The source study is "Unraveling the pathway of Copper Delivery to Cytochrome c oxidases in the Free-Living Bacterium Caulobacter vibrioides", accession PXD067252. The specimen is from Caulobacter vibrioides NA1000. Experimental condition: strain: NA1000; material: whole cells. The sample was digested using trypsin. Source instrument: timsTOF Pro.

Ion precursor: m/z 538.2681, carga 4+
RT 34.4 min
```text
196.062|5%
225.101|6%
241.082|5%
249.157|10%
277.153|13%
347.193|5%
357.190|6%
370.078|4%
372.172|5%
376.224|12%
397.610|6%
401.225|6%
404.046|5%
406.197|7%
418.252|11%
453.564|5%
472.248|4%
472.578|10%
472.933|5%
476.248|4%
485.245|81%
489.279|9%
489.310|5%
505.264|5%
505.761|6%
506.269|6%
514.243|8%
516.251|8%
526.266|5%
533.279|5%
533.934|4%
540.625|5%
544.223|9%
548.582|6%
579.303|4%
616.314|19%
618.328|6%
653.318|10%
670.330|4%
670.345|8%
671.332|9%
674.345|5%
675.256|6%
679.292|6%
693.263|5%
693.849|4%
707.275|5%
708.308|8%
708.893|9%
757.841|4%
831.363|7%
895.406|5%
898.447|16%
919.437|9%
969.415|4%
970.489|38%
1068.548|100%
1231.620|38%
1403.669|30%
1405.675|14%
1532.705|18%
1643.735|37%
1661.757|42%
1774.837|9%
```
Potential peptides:
1. VIYLEEGDYVALDHDSRR (confident)
PTMs: none | Molecular formula: C94H144N26O32 | Monoisotopic mass: 2149.0440 Da | Mass error: -0.3 ppm | Intensity explained: 64% | Cleavages seen: 11 of 17 | Neutral mass: 2149.043 Da | Order not shown by the fragments: V1-Y3, G7-D8, L12-D13, S16-R18
Annotation:
```text
196.062|5% [none]
225.101|6% [none]
241.082|5% [none]
249.157|10% [none]
277.153|13% [int IY]
347.193|5% [none]
357.190|6% [none]
370.078|4% [none]
372.172|5% [none]
376.224|12% [b3+]
397.610|6% [none]
401.225|6% [y3-NH3+]
404.046|5% [none]
406.197|7% [int YLE]
418.252|11% [y3+]
453.564|5% [none]
472.248|4% [none]
472.578|10% [none]
472.933|5% [none]
476.248|4% [y8-H2O++]
485.245|81% [y8++]
489.279|9% [none]
489.310|5% [b4+]
505.264|5% [none]
505.761|6% [none]
506.269|6% [none]
514.243|8% [none]
516.251|8% [y4-NH3+]
526.266|5% [y9-NH3++]
533.279|5% [y4+]
533.934|4% [none]
540.625|5% [none]
544.223|9% [none]
548.582|6% [none]
579.303|4% [none]
616.314|19% [y10++]
618.328|6% [none]
653.318|10% [y5-NH3+]
670.330|4% [none]
670.345|8% [y5+]
671.332|9% [none]
674.345|5% [none]
675.256|6% [none]
679.292|6% [none]
693.263|5% [none]
693.849|4% [none]
707.275|5% [none]
708.308|8% [none]
708.893|9% [none]
757.841|4% [y13-H2O++]
831.363|7% [none]
895.406|5% [none]
898.447|16% [y7+]
919.437|9% [b8+]
969.415|4% [none]
970.489|38% [none]
1068.548|100% [y9+]
1231.620|38% [y10+]
1403.669|30% [y12+]
1405.675|14% [none]
1532.705|18% [y13+]
1643.735|37% [y14-H2O+]
1661.757|42% [y14+]
1774.837|9% [y15+]
```